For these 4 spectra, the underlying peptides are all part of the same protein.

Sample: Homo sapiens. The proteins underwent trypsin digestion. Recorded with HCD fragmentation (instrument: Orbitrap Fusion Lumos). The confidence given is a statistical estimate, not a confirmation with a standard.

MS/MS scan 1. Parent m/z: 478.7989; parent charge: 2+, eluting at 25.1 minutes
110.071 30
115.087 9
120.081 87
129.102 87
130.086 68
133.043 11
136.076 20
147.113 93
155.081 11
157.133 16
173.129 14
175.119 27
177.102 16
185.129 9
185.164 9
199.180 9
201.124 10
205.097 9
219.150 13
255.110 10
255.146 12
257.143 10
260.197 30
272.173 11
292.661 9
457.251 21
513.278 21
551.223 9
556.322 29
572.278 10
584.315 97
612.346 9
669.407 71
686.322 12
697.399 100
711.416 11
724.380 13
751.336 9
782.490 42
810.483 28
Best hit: DRIQALLK, confident, 99%
Peak labels:
147.113	y1
260.197	y2
513.278	b4
257.143	b4(2+)
584.315	b5
292.661	b5(2+)
697.399	b6
810.483	b7
129.102	y1-18
130.086	y1-17
255.110	b2-17
556.322	a5
669.407	a6
782.490	a7
157.133	internal AL-28
185.129	internal AL

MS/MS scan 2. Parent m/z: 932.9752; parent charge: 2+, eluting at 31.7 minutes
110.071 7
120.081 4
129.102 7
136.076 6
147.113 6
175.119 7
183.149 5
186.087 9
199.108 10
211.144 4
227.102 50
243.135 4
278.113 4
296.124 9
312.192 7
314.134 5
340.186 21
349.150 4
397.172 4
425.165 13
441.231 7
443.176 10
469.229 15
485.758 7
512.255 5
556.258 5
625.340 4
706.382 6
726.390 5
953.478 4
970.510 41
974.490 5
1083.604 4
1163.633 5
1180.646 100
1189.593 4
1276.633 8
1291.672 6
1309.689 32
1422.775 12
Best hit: ESPEIEPLPFTLAHER, confident, 99%
Peak labels:
175.119	y1
512.255	y4
625.340	y5
726.390	y6
970.510	y8
485.758	y8(2+)
1180.646	y10
1309.689	y11
1422.775	y12
314.134	b3
443.176	b4
556.258	b5
953.478	y8-17
1291.672	y11-18
296.124	b3-18
425.165	b4-18
974.490	b9-18
183.149	internal PL-28
199.108	internal PE-28
211.144	internal PL
227.102	internal PE
243.135	internal EI
340.186	internal PEI
469.229	internal PEIE
110.071	immonium H
120.081	immonium F

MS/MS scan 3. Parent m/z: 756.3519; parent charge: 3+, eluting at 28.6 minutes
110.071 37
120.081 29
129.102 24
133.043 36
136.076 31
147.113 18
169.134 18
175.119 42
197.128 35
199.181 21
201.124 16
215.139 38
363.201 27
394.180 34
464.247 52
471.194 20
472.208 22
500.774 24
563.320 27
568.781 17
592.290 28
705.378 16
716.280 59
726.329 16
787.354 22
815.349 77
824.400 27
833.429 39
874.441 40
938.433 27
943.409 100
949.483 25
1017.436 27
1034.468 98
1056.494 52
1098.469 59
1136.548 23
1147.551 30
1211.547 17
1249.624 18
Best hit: AFHDMGGVQLIC[Carbamidomethyl]NNM[Oxidation]VTSTR, confident, 99%
Peak labels:
175.119	y1
363.201	y3
464.247	y4
563.320	y5
824.400	y7
938.433	y8
1098.469	y9
1211.547	y10
471.194	b4
716.280	b7
815.349	b8
943.409	b9
472.208	b9(2+)
1056.494	b10
874.441	y8-64
1034.468	y9-64
1147.551	y10-64
787.354	a8
201.124	internal VT
110.071	immonium H
120.081	immonium F
133.043	immonium C(cam)

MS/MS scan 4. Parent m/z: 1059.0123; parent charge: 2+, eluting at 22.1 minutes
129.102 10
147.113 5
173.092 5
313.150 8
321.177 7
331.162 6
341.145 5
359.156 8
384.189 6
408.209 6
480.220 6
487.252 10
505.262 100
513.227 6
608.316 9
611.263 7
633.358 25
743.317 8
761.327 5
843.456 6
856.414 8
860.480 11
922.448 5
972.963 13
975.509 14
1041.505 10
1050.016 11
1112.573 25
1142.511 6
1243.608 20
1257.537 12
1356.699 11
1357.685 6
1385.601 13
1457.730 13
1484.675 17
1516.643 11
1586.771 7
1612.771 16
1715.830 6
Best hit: ATTGAEETLMHDQVKPSSSK, confident, 99%
Peak labels:
147.113	y1
321.177	y3
408.209	y4
505.262	y5
633.358	y6
860.480	y8
975.509	y9
1112.573	y10
1243.608	y11
1356.699	y12
1457.730	y13
1586.771	y14
1715.830	y15
922.448	y17(2+)
972.963	y18(2+)
173.092	b2
331.162	b4
761.327	b8
1142.511	b11
1257.537	b12
1385.601	b13
1484.675	b14
1612.771	b15
129.102	y1-18
487.252	y5-18
843.456	y8-17
313.150	b4-18
384.189	b5-18
513.227	b6-18
743.317	b8-18
856.414	b9-18
1050.016	p-18(2+)
359.156	internal TGAE
480.220	internal HDQV

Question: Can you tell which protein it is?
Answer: Dual E2 ubiquitin-conjugating enzyme/E3 ubiquitin-protein ligase BIRC6 (BIRC6, Q9NR09).